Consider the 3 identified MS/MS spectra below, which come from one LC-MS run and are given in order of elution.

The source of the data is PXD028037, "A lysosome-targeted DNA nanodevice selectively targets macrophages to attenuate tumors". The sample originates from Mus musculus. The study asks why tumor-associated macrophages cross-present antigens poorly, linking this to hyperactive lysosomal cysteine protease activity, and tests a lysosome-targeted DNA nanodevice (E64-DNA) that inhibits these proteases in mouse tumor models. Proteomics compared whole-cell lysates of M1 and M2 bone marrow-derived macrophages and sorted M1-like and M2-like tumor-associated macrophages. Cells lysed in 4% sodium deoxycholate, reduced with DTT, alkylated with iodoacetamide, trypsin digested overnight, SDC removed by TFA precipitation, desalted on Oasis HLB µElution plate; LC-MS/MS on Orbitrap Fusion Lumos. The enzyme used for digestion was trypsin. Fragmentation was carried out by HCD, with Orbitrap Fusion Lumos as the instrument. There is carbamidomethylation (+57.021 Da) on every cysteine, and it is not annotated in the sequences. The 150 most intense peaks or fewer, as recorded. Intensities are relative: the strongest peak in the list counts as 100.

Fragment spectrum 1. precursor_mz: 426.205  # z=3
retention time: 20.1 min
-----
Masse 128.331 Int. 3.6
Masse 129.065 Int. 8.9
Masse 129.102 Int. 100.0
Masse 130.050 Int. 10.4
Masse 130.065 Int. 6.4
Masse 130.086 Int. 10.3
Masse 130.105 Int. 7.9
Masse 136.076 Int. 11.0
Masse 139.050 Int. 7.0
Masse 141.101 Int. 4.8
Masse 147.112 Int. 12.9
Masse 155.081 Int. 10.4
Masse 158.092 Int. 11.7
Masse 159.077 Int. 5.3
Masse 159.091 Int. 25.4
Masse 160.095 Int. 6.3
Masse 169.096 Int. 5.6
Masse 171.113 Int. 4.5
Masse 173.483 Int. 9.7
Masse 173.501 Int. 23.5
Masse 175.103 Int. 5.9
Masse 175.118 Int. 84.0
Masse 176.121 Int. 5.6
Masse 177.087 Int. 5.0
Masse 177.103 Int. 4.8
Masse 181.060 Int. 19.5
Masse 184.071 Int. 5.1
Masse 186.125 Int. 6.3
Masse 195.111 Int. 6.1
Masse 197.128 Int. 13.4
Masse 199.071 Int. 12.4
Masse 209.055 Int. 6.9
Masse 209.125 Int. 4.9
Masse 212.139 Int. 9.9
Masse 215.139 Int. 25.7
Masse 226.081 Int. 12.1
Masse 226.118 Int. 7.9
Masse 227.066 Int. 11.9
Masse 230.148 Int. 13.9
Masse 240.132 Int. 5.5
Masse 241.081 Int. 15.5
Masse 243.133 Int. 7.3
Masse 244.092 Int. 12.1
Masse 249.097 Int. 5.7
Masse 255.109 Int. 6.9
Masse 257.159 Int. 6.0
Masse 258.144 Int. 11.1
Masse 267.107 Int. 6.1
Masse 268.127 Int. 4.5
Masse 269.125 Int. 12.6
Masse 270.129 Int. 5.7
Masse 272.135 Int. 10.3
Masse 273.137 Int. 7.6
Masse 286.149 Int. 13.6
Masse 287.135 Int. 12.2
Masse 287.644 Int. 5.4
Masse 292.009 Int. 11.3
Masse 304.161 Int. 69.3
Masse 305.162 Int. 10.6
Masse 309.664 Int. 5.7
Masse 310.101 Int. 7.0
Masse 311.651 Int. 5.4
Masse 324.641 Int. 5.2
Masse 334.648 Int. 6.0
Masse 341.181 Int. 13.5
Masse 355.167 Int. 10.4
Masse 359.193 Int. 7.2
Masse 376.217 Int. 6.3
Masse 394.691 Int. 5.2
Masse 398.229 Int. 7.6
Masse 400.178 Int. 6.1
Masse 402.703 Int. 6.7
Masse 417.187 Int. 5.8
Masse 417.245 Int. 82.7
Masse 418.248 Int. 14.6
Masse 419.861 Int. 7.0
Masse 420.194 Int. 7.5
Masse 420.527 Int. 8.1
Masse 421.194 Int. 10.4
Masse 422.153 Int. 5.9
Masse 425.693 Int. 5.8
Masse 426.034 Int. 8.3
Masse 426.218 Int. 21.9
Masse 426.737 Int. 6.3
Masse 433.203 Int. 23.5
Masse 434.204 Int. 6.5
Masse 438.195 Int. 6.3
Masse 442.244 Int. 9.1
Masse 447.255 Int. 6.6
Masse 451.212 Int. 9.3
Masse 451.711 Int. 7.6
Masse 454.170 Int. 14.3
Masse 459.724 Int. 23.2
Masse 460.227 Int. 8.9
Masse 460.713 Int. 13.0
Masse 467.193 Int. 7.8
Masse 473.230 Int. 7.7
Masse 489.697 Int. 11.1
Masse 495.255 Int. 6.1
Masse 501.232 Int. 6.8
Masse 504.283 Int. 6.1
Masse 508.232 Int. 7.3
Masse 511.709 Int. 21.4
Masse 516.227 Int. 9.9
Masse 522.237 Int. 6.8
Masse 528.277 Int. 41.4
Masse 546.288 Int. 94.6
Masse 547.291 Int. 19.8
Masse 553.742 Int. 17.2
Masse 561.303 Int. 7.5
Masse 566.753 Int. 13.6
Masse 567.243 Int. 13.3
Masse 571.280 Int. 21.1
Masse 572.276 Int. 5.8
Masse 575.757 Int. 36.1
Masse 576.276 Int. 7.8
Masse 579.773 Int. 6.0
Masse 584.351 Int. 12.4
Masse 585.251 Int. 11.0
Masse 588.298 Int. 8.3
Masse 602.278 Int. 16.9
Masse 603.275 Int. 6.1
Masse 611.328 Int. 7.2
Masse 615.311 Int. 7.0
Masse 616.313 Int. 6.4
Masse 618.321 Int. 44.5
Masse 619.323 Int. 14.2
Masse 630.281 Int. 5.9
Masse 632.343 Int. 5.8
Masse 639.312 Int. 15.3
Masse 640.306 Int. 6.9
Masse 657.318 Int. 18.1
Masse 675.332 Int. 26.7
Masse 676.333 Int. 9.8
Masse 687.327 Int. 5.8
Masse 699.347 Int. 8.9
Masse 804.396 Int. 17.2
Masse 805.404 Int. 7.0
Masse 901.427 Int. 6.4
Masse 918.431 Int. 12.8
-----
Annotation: y1 +R = 175.118 | y2 +E = 304.161 | y3 +L = 417.245 | y3++ = 209.125 | y4 +E = 546.288 | y5 +E = 675.332 | b2 +TK = 230.148 | b3 +E = 359.193 | b4 +N = 473.230 | b5 +E = 602.278 | y1-NH3 = 158.092 | y2-H2O = 286.149 | y2-NH3 = 287.135 | y4-H2O = 528.277 | y5-H2O = 657.318 | y9-NH3++ = 579.773 | b2-H2O = 212.139 | b3-H2O = 341.181 | b5-NH3 = 585.251 | p-NH3+++ = 420.527 | KENE internal = 501.232 | y1 isotope = 176.121 | y2 isotope = 305.162 | y3 isotope = 418.248 | y4 isotope = 547.291 | y5 isotope = 676.333
Sequences that fit:
#1 TKENEEELER (secure, 99%)
Chemical formula: C51H85N15O23; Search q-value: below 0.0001; Protein match: Phosphatidylinositol 4-kinase alpha (Pi4ka, E9Q3L2)
Likely co-fragmented peptide: QDNNWGKEER/3 at m/z 425.86, with b2 = 244.092 | y3 = 433.203 | y4 = 561.303 | y5 = 618.321 | y6 = 804.396

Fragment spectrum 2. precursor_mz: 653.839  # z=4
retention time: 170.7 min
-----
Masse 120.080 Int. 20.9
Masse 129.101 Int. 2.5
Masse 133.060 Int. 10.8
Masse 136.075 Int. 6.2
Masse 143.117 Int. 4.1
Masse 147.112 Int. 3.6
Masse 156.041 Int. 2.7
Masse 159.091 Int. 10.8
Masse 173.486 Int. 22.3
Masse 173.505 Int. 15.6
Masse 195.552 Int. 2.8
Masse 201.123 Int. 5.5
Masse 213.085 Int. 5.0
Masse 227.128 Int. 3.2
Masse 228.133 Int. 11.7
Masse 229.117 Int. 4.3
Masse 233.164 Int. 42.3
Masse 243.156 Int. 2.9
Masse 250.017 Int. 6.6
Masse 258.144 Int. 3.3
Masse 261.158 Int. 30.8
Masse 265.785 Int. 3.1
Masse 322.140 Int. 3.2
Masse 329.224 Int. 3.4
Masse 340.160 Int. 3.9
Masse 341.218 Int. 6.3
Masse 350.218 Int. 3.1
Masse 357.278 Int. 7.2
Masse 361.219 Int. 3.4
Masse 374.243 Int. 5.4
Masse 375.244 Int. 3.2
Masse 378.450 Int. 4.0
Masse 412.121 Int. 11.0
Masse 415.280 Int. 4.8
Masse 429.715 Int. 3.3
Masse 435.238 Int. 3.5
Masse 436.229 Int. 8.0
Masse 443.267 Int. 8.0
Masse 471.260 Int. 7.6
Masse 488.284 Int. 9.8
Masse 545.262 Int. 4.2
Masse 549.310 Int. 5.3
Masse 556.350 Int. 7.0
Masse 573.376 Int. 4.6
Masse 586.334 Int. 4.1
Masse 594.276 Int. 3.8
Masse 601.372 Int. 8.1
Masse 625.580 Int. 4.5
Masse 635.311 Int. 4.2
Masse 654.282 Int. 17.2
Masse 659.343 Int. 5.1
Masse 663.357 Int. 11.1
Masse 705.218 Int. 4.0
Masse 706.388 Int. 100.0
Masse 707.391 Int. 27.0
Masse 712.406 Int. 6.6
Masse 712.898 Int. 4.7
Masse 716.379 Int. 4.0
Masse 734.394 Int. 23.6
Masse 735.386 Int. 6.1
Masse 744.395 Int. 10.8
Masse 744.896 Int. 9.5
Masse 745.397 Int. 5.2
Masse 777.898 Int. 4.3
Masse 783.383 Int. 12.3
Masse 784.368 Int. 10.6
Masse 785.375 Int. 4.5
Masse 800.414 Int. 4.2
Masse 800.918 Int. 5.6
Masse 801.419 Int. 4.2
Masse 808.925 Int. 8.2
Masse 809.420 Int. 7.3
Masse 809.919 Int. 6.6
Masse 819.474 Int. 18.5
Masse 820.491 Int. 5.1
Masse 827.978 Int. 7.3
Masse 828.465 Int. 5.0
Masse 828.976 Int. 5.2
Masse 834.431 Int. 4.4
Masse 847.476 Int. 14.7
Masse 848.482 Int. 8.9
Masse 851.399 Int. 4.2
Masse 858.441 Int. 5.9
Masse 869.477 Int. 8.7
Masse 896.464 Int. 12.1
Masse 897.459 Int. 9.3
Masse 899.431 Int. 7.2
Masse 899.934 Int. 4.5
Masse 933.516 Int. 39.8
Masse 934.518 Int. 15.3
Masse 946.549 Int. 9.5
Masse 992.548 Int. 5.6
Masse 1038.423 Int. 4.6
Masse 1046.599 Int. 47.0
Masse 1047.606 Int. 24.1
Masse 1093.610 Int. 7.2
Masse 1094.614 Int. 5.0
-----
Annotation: y3 +NFR = 436.229 | y4 +I = 549.310 | y5 +N = 663.357 | y6 +A = 734.394 | y7 +L = 847.476 | y8 +V = 946.549 | y9 +F = 1093.610 | y14++ = 827.978 | b9-NH3 = 1038.423 | imm(F) = 120.080 | y7 isotope = 848.482 | y9 isotope = 1094.614
Sequences that fit:
#1 NPDVEKDCPTIIHFVLANINFR (probable, 90%)
Chemical formula: C117H182N32O34S; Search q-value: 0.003; Protein match: Cytosolic phospholipase A2 (Pla2g4a, P47713)
Likely co-fragmented peptide: FILNLPTFSVR/2 at m/z 653.88, with b2 = 261.158 | y3 = 361.219 | b3 = 374.243 | b4 = 488.284 | b5 = 601.372 | y6 = 706.388 | y7 = 819.474 | y8 = 933.516 | y9 = 1046.599

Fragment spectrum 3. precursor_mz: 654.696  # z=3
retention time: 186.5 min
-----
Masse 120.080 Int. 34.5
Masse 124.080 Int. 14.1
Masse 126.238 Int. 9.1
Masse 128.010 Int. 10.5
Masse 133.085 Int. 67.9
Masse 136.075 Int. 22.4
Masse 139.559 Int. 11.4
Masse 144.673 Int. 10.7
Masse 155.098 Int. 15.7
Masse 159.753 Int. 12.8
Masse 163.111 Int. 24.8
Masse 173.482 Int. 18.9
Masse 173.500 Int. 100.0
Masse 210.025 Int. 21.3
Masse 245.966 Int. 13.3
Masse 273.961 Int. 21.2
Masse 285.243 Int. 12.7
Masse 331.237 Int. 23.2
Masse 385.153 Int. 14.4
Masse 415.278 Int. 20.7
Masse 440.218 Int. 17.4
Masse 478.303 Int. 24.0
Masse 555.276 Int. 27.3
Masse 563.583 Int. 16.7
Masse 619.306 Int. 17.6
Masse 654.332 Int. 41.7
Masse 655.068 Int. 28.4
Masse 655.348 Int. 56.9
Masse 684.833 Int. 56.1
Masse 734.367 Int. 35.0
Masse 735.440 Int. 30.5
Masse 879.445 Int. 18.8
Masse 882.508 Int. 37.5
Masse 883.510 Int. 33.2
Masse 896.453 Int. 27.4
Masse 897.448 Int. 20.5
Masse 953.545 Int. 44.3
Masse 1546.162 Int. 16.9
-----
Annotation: y3 +ALK = 331.237 | y4 +F = 478.303 | y7 +SGL = 735.440 | y8 +F = 882.508 | y9 +A = 953.545 | b5 = 555.276 | b8 +LNN = 896.453 | imm(F) = 120.080 | y8 isotope = 883.510 | b8 isotope = 897.448
Sequences that fit:
#1 NPITELNNLAFSGLFALK (probable, 90%)
Chemical formula: C91H144N22O26; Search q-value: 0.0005; Protein match: Toll-like receptor 13 (Tlr13, Q6R5N8)